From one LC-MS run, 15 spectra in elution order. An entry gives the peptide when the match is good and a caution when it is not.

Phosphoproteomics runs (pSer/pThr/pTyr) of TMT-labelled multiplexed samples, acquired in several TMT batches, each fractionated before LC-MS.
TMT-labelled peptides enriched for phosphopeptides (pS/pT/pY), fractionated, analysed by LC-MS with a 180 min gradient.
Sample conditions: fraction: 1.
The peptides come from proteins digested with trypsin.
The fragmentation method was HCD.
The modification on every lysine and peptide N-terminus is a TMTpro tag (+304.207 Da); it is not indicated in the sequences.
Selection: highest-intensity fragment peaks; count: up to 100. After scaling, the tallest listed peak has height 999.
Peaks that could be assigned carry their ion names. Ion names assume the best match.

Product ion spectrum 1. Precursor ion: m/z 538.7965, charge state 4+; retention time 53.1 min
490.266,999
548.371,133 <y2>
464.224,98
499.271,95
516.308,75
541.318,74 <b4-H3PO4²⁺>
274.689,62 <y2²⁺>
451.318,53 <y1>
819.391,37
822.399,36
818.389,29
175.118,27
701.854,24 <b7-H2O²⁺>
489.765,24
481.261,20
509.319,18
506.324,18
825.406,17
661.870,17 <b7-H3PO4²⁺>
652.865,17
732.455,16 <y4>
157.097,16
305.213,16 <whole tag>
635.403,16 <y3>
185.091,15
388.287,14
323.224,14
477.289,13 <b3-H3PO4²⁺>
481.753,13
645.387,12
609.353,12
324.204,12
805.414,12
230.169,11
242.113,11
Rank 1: KM[Oxidation]S[Phospho]QPGSPSPK
Match probability: 95%
Theoretical neutral mass: 2151.1581 Da
Precursor neutral mass: 2151.157 Da

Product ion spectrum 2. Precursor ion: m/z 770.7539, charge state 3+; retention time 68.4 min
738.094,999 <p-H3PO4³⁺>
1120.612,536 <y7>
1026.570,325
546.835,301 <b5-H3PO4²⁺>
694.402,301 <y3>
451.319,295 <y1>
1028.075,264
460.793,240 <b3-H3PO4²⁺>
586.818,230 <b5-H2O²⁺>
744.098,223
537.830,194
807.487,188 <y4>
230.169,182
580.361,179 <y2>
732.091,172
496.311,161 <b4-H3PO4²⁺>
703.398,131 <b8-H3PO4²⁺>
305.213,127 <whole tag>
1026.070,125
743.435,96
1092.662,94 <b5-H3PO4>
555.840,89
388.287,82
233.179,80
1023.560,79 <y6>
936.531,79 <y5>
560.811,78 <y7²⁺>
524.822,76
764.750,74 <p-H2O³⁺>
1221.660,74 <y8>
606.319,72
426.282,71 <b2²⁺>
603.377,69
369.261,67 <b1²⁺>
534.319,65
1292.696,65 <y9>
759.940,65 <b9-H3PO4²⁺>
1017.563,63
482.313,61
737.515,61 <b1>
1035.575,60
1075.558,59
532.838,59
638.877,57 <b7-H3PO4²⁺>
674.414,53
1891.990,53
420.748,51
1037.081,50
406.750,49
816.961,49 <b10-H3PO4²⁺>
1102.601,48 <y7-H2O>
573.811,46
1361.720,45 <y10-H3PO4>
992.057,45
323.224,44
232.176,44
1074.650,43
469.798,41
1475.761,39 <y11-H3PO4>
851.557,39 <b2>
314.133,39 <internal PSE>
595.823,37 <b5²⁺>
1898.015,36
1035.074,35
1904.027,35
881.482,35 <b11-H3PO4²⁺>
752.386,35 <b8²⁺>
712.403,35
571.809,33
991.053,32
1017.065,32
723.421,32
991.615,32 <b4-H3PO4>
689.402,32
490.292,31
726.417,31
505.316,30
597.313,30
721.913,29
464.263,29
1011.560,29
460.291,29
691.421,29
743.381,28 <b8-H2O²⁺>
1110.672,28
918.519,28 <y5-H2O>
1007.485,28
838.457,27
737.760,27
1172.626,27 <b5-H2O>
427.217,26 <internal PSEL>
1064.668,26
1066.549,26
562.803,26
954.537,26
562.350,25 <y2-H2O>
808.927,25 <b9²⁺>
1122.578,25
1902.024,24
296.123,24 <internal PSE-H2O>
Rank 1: KNS[Phospho]ATPSELNEK
Match probability: 98%
Theoretical neutral mass: 2309.2450 Da
Precursor neutral mass: 2309.240 Da

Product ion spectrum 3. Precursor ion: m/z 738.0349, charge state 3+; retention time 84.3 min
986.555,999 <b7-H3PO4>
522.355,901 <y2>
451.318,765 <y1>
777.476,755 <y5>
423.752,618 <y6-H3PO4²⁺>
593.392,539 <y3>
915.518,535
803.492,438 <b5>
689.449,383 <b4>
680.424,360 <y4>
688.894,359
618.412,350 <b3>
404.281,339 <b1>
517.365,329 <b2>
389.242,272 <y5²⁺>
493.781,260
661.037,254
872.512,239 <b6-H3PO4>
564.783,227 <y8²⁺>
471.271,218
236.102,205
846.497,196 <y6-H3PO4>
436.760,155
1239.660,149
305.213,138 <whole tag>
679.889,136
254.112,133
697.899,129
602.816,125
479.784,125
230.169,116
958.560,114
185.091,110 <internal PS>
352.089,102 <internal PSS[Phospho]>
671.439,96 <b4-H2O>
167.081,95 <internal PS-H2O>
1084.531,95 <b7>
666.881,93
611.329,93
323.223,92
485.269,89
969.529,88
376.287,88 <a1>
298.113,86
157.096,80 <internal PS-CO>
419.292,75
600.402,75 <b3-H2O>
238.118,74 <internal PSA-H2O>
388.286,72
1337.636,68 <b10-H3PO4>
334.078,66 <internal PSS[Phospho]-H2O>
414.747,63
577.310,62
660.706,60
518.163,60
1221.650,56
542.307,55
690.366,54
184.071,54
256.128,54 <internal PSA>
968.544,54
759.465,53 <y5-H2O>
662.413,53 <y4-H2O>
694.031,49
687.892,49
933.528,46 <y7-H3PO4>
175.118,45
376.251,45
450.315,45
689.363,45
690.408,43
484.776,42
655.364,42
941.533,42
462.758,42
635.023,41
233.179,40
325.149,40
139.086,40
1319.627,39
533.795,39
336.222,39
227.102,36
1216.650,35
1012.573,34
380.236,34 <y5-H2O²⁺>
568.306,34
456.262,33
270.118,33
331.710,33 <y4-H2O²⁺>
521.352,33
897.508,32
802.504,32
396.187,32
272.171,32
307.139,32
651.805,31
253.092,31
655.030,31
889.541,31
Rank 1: VLTANS[Phospho]NPSS[Phospho]PSAAK
Match probability: 98%
Theoretical neutral mass: 2211.0835 Da
Precursor neutral mass: 2211.083 Da

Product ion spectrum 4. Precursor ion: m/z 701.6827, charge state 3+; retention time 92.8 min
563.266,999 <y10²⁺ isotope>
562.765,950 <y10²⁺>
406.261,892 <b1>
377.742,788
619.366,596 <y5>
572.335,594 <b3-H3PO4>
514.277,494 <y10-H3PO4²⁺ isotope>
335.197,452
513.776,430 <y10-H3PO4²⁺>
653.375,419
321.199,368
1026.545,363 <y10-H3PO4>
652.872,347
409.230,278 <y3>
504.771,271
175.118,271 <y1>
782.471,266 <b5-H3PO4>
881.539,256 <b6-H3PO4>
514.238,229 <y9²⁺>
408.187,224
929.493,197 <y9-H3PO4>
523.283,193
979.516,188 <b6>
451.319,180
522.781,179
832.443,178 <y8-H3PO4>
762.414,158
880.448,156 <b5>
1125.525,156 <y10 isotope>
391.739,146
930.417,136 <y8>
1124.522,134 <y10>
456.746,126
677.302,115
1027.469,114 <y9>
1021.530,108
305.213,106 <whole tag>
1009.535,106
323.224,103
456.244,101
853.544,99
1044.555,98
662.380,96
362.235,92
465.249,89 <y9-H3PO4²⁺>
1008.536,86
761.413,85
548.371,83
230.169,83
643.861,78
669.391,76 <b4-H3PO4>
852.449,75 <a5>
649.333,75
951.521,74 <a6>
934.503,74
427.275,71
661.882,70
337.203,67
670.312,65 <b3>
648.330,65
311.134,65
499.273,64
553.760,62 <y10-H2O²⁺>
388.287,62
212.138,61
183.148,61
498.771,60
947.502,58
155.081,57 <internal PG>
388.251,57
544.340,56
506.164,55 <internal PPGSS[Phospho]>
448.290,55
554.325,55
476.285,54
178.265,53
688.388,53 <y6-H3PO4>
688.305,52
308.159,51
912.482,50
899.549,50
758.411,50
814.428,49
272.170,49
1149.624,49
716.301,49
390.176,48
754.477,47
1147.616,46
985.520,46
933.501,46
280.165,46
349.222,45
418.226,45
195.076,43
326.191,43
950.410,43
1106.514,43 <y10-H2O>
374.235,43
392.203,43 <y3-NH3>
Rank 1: TPS[Phospho]PLVPPGSS[Phospho]PLPHR
Match probability: 98%
Theoretical neutral mass: 2102.0287 Da
Precursor neutral mass: 2102.026 Da

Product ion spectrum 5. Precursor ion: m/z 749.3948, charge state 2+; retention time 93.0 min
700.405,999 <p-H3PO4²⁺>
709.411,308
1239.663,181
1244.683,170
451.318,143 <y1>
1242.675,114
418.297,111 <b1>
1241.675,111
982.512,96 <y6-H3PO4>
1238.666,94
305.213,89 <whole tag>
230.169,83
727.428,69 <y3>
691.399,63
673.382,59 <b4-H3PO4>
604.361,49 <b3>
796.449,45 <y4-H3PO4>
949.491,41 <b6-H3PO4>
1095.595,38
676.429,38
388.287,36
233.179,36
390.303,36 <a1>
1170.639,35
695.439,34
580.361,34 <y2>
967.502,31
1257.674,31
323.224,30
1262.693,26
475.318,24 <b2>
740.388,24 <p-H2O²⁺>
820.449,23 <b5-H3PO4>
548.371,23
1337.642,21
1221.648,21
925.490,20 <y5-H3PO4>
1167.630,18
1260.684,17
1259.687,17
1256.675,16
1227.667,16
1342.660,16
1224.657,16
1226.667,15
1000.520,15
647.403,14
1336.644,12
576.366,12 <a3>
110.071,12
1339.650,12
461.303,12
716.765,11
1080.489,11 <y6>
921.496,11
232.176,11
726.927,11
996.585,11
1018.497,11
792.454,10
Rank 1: LGES[Phospho]FEK
Match probability: 99%
Theoretical neutral mass: 1496.7773 Da
Precursor neutral mass: 1496.775 Da

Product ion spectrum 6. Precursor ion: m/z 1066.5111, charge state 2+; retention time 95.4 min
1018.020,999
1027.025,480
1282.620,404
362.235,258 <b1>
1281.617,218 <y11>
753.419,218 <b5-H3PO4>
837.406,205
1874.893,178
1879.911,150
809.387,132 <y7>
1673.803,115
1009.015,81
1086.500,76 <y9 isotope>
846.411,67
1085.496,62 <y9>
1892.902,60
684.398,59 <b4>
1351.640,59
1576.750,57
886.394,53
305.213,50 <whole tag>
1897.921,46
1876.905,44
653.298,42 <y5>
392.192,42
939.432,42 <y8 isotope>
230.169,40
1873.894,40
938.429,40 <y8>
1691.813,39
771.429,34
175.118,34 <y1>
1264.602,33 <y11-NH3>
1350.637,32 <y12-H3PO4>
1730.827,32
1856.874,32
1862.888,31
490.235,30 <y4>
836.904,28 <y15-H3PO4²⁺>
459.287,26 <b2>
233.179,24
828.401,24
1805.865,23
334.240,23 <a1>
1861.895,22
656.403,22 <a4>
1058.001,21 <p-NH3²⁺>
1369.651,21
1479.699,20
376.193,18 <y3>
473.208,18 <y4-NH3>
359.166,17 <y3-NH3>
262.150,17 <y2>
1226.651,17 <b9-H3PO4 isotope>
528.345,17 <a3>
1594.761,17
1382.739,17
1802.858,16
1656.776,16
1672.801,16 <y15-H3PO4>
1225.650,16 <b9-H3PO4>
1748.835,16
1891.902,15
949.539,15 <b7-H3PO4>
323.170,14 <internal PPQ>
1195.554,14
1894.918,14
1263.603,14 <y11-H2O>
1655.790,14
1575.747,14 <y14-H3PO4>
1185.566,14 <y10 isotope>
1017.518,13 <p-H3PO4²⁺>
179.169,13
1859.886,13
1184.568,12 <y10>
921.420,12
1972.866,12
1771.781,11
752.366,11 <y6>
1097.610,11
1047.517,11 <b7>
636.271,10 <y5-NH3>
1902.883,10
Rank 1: GPPQS[Phospho]PVFEGVYNNSR
Match probability: 99%
Theoretical neutral mass: 2131.0060 Da
Precursor neutral mass: 2131.008 Da

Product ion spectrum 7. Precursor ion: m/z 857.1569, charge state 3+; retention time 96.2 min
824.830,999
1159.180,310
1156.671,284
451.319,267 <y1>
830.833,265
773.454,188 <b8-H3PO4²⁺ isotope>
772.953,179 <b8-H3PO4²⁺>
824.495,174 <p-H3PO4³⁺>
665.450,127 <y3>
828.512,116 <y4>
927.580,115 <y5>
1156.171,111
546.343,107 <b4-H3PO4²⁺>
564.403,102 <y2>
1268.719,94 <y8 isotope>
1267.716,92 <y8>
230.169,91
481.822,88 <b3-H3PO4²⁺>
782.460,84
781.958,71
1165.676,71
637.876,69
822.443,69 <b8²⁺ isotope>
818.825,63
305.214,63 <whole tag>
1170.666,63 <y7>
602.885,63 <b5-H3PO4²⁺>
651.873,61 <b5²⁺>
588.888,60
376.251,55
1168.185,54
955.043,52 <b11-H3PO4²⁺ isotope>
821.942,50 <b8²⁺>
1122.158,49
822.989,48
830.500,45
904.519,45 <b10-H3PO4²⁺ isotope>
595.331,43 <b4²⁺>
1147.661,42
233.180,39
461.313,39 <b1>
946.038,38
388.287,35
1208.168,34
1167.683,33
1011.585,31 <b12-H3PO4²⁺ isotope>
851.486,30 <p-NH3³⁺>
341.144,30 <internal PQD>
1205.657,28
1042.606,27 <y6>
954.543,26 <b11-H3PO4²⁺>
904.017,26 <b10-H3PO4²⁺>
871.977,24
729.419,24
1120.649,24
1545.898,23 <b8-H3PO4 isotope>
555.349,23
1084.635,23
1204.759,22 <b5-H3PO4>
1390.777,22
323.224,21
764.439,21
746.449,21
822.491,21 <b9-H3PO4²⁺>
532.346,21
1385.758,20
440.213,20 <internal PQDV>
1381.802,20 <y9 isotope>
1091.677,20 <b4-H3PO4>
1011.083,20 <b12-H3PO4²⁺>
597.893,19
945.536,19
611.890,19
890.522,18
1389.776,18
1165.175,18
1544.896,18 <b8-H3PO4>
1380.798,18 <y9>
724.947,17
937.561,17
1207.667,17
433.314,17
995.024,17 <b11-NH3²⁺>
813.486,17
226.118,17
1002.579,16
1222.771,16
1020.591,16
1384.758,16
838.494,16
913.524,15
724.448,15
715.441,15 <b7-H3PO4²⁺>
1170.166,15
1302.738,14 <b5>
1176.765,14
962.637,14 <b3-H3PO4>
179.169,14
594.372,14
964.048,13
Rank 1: RKS[Phospho]ELPQDVYTIK
Match probability: 99%
Theoretical neutral mass: 2568.4498 Da
Precursor neutral mass: 2568.449 Da

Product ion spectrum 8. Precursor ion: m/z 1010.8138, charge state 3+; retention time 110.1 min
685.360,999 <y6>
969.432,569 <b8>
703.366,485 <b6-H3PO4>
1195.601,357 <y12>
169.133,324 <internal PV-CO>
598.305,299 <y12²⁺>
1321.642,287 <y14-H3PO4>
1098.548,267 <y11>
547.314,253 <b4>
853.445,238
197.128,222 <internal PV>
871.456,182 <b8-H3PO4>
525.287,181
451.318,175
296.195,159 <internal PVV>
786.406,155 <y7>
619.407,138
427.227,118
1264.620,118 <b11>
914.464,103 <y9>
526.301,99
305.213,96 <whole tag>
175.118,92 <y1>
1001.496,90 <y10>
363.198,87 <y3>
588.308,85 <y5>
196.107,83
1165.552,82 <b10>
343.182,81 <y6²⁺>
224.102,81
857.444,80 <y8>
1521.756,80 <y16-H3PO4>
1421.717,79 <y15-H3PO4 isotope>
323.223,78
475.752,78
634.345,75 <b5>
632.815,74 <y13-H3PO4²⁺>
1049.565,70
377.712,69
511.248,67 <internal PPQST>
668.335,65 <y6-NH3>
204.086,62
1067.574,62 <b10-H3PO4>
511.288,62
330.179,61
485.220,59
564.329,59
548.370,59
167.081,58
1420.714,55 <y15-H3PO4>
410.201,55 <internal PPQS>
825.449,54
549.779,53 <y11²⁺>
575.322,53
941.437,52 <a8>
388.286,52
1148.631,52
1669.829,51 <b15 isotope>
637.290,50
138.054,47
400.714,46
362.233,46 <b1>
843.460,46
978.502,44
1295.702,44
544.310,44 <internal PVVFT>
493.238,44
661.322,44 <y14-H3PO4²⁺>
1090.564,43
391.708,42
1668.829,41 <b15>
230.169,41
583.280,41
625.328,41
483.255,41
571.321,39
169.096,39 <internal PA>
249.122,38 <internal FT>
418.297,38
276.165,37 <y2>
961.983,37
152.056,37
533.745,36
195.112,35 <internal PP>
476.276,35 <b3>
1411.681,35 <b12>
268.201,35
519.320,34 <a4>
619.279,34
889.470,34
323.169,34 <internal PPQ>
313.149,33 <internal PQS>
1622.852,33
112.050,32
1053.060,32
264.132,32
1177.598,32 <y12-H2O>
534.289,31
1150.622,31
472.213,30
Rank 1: GGGASS[Phospho]PAPVVFTVGS[Phospho]PPSGATPPQSTR
Match probability: 98%
Theoretical neutral mass: 3029.4221 Da
Precursor neutral mass: 3029.420 Da

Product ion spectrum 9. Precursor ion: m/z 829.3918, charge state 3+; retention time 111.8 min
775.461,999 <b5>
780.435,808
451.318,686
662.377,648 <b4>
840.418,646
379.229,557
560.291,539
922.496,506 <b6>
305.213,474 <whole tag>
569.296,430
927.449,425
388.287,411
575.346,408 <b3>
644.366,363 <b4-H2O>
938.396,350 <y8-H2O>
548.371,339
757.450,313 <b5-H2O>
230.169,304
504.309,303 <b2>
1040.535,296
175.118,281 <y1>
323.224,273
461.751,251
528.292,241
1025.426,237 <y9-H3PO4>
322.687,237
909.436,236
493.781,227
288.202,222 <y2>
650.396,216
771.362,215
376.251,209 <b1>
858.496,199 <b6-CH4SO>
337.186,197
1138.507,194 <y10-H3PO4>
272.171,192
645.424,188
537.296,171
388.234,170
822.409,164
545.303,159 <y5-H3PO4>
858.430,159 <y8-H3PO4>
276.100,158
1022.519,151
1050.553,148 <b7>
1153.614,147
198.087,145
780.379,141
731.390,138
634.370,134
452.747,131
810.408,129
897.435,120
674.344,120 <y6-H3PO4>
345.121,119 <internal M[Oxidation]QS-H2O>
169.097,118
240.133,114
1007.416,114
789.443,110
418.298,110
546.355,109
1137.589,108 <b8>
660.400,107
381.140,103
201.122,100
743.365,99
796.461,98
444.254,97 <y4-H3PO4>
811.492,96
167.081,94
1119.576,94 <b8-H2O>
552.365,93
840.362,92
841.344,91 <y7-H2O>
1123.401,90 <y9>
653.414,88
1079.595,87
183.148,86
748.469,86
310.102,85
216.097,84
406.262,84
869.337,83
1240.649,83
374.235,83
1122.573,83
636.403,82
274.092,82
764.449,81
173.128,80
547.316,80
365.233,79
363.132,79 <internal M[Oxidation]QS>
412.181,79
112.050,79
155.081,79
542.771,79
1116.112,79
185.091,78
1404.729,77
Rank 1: AQASLM[Oxidation]QSLLS[Phospho]PSETSS[Phospho]LR
Match probability: 30%
Lower-ranked matches: AQASLM[Oxidation]QSLLSPS[Phospho]ETSS[Phospho]LR (confidence 25%); AQASLM[Oxidation]QSLLS[Phospho]PSETS[Phospho]SLR (confidence 20%); AQASLM[Oxidation]QSLLSPS[Phospho]ETS[Phospho]SLR (confidence 15%)
Positional isomers that this scan does not fully resolve.
Precursor neutral mass: 2485.154 Da

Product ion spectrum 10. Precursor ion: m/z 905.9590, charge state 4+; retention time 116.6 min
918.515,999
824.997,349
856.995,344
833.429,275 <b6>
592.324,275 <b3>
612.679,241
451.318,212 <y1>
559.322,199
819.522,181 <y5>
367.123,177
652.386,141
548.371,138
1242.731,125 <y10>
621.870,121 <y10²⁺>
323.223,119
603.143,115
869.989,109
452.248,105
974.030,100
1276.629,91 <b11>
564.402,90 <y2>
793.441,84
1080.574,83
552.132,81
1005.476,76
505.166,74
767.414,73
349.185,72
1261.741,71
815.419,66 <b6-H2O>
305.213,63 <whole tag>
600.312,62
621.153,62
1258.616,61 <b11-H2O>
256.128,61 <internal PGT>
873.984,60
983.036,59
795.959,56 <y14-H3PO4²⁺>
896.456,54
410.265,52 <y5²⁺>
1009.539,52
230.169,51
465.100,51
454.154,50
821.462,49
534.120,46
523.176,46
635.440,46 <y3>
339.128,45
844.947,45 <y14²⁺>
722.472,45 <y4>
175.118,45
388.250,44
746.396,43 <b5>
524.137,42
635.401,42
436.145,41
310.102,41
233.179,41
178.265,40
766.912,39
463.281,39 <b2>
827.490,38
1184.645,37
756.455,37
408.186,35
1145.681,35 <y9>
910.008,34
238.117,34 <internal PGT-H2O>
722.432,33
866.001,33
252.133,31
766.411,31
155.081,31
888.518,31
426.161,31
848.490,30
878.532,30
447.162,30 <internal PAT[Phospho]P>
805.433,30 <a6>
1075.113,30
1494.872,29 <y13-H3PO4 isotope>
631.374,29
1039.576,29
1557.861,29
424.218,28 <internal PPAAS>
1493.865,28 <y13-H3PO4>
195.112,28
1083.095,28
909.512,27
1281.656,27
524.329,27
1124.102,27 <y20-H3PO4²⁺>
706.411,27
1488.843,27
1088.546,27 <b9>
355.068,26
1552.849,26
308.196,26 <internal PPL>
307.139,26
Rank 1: SAEPGSPGTSTPPLPAT[Phospho]PPAT[Phospho]PPAASPSALK
Match probability: 80%
Lower-ranked matches: another sequence or form (confidence 20%)
Precursor neutral mass: 3619.807 Da

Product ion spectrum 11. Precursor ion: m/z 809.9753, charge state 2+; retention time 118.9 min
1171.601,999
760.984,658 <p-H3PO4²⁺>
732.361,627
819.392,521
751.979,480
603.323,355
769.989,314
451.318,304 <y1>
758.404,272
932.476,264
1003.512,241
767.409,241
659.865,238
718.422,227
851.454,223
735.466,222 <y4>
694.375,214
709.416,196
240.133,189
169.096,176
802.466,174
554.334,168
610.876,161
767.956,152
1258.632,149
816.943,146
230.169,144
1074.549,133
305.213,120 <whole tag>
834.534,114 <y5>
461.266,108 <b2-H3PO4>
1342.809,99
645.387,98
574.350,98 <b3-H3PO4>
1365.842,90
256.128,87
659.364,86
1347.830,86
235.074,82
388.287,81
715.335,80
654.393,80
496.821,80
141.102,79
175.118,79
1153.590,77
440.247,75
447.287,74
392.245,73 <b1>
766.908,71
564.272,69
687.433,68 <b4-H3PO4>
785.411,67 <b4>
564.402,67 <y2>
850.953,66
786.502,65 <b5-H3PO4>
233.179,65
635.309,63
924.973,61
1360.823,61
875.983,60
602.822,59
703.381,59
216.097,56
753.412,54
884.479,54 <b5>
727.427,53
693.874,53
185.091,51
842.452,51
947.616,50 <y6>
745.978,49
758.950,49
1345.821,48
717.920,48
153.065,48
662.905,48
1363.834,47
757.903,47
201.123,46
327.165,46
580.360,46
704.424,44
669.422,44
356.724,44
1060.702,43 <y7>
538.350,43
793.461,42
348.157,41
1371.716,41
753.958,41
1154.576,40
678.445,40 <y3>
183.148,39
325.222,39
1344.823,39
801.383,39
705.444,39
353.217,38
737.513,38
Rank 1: SS[Phospho]LLVGNLK
Match probability: 90%
Lower-ranked matches: SLS[Phospho]IVGNLK (confidence 5%)
The evidence is split between these peptides.
Theoretical neutral mass: 1617.9352 Da
Precursor neutral mass: 1617.936 Da

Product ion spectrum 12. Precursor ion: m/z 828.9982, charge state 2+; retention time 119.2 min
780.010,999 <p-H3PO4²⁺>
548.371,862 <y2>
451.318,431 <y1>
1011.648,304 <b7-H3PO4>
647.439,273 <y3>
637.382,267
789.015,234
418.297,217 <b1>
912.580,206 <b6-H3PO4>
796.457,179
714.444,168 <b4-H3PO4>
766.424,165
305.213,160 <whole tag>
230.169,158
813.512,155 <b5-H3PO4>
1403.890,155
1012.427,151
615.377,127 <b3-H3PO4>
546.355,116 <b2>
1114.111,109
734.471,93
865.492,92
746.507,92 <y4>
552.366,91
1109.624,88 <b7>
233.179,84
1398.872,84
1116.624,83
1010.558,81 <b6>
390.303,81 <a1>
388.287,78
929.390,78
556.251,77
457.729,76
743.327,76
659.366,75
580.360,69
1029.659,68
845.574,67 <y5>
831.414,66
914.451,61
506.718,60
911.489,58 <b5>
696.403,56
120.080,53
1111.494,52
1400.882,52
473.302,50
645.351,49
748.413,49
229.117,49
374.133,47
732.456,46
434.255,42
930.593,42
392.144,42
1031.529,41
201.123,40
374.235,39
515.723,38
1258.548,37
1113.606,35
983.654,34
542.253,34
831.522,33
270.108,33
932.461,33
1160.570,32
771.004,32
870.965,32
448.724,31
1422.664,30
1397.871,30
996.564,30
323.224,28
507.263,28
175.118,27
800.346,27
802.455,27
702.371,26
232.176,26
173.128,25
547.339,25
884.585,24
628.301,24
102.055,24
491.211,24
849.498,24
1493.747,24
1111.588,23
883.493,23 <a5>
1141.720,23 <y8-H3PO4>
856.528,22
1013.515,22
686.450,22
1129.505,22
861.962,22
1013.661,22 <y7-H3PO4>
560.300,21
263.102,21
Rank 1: LQS[Phospho]VVVVPK
Match probability: 99%
Theoretical neutral mass: 1655.9872 Da
Precursor neutral mass: 1655.982 Da

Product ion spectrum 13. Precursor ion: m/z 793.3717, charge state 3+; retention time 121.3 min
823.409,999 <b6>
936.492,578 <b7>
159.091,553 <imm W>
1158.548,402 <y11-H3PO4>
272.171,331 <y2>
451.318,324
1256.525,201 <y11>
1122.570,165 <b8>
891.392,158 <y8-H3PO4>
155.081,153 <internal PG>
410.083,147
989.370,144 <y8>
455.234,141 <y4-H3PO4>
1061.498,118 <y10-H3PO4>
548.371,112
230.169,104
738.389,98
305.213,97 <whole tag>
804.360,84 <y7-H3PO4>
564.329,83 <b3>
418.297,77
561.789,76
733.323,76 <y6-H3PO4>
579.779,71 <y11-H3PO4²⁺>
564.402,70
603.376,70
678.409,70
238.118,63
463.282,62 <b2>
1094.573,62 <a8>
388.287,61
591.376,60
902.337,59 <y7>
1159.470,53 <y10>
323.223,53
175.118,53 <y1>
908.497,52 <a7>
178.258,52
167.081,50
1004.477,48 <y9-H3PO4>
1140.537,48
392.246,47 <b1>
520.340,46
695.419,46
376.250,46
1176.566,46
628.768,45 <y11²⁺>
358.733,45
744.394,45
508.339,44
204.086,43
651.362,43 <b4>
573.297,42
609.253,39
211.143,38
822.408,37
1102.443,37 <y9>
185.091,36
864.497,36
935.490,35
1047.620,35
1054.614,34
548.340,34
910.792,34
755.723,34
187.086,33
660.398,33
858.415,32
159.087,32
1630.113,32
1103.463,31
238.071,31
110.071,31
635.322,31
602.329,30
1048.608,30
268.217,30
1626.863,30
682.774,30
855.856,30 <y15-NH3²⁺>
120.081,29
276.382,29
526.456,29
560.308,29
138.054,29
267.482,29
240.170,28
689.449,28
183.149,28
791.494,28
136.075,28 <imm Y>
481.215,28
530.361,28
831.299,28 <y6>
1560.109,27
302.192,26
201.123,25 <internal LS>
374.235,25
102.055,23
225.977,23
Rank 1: SATSGDIWPGLSAYDNS[Phospho]PR
Match probability: 99%
Theoretical neutral mass: 2377.0912 Da
Precursor neutral mass: 2377.093 Da

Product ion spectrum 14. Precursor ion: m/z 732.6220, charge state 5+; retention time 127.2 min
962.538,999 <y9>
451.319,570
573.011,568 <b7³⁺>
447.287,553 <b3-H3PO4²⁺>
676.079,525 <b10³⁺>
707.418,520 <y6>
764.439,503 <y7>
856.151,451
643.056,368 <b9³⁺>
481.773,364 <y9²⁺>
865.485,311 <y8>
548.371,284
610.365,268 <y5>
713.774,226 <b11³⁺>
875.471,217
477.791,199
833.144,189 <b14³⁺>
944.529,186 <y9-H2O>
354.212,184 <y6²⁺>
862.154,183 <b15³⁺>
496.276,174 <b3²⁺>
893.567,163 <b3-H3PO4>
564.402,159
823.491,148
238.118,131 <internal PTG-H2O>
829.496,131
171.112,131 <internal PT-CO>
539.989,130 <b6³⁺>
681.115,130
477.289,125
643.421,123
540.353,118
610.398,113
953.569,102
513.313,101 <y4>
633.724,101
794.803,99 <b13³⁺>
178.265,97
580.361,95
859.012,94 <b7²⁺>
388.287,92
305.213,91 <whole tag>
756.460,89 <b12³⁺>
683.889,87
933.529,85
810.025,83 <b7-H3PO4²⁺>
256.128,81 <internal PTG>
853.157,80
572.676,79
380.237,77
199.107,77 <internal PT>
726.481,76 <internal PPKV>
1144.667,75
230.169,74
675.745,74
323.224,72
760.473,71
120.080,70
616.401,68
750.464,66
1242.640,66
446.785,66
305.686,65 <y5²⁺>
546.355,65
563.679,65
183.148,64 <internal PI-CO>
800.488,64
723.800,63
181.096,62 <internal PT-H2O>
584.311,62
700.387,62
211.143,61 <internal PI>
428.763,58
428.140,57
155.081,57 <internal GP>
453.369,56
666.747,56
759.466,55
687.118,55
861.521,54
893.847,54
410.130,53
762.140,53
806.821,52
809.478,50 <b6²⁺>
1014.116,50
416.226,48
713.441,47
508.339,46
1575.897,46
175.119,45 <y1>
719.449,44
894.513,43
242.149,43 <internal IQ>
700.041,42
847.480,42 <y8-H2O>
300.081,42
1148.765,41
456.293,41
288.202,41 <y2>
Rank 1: SKS[Phospho]PPKVPIVIQDDSLPTGPPPQIR
Match probability: 90%
Lower-ranked matches: S[Phospho]KSPPKVPIVIQDDSLPTGPPPQIR (confidence 10%)
Positional isomers that this scan does not fully resolve.
Theoretical neutral mass: 3658.0681 Da
Precursor neutral mass: 3658.074 Da

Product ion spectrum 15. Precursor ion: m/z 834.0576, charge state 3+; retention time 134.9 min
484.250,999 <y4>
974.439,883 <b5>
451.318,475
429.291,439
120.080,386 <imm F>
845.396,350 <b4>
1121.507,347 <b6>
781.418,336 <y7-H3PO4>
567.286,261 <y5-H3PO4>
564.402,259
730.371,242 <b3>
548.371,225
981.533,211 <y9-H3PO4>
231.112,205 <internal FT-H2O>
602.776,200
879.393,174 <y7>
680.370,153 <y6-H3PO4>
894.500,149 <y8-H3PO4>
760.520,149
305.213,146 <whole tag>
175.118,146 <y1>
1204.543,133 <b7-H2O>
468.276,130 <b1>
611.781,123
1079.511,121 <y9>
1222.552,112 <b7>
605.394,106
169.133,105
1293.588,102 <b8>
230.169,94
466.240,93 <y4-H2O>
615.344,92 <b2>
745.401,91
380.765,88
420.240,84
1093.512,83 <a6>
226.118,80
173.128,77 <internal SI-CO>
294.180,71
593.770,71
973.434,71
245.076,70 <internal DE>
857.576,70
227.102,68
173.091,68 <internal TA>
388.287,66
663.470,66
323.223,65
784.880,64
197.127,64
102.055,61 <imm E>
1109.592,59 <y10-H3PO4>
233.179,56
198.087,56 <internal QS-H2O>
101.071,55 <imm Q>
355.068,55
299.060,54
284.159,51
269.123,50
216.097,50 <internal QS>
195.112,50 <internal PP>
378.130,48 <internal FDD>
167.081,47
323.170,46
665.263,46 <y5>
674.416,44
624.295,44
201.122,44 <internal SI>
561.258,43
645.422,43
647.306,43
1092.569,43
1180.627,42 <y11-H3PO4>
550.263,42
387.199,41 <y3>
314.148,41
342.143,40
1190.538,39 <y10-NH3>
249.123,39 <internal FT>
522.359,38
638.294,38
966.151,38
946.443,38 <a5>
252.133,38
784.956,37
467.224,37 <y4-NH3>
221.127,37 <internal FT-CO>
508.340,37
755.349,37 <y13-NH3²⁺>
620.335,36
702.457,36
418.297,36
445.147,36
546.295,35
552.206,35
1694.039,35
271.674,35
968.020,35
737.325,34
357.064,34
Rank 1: YFDDEFTAQSITIT[Phospho]PPDR
Match probability: 99%
Theoretical neutral mass: 2499.1531 Da
Precursor neutral mass: 2499.151 Da